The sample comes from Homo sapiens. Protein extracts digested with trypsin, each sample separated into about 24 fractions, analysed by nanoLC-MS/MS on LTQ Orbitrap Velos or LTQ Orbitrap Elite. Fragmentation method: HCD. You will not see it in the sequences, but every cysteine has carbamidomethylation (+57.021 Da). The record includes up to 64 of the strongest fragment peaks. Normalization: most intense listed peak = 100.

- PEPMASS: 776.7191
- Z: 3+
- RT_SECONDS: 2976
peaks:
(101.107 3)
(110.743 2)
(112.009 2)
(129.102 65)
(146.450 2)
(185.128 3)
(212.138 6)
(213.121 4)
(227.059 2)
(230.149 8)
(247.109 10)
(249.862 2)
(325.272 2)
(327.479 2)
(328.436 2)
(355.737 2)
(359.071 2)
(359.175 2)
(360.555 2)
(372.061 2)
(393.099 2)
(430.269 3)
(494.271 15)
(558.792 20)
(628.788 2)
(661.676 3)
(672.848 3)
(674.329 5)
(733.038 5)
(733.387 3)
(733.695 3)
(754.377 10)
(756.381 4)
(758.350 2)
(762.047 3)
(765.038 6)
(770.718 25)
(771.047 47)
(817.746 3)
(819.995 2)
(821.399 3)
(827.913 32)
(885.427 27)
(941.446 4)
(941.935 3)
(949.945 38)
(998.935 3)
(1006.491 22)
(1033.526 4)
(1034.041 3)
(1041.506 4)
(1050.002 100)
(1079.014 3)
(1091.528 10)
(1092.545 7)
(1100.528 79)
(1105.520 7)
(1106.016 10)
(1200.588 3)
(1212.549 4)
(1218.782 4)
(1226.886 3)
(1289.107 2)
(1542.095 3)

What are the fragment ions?
247.109 [y2 +PM] | 494.271 [y8++] | 558.792 [y9++ +E] | 672.848 [y11++ +LD] | 754.377 [y12++ +Y] | 827.913 [y13++ +F] | 885.427 [y14++ +D] | 949.945 [y15++ +E] | 1006.491 [y16++ +L] | 1050.002 [y17++ +S] | 1100.528 [y18++ +T] | 230.149 [b2 +KT] | 674.329 [b6] | 821.399 [b7 +F] | 1091.528 [y18-H2O++] | 212.138 [b2-H2O] | 213.121 [b2-NH3] | 101.107 [a1] | 770.718 [precursor-H2O+++] | 771.047 [precursor-NH3+++]

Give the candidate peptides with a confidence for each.
KTSLEDFYLDEERTVRVPM
Match probability: 0.99

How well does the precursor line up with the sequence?
theoretical_mz=776.7229; error=-4.8 ppm.

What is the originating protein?
Pigment epithelium-derived factor (SERPINF1, P36955), residues 225 to 243.

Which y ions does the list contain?
y2, y8, y9, y11, y12, y13, y14, y15, y16, y17 and y18.

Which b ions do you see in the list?
b2, b6 and b7.